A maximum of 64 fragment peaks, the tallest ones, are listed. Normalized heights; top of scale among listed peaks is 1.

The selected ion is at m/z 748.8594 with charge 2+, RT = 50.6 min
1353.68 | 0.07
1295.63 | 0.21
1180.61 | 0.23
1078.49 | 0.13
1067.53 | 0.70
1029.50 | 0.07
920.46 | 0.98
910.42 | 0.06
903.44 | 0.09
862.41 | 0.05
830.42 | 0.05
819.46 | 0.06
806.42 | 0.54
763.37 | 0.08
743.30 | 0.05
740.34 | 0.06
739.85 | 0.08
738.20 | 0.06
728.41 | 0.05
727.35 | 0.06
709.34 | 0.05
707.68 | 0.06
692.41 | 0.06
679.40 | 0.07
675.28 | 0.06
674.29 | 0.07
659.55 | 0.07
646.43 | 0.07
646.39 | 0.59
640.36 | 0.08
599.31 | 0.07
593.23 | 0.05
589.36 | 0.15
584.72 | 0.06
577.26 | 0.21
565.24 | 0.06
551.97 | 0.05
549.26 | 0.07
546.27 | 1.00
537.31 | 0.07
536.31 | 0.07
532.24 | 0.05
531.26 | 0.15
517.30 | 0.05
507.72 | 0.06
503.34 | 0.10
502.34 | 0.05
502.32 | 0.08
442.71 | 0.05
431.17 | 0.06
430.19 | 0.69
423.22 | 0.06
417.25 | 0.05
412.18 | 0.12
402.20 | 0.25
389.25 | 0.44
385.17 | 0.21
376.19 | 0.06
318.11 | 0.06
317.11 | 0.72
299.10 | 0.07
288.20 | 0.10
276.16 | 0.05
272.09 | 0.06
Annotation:
| m/z | ion |
|---|---|
| 288.20 | y2 |
| 389.25 | y3 |
| 502.34 | y4 |
| 589.36 | y5 |
| 646.39 | y6 |
| 806.42 | y7 |
| 920.46 | y8 |
| 1067.53 | y9 |
| 1180.61 | y10 |
| 1295.63 | y11 |
| 317.11 | b3 |
| 430.19 | b4 |
| 577.26 | b5 |
| 903.44 | y8-NH3 |
| 299.10 | b3-H2O |
| 412.18 | b4-H2O |
| 402.20 | a4 |
| 549.26 | a5 |
| 739.85 | parent-H2O^2+ |
| 740.34 | parent-NH3^2+ |
| 376.19 | internal DLF |
Peptide call: (cam)-SGDLFNC(cam)GSLTIR [0.70]
Observed mass: 1495.704 Da

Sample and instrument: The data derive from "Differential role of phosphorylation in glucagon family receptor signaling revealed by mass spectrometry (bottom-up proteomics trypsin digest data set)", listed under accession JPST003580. This sample is of Homo sapiens origin. Recorded for this sample: strain: FreeStyle 293-F; material: cells; treatment: glucagon (1-29); dose: 1 µM; time: 10 min. Digestion protease: trypsin.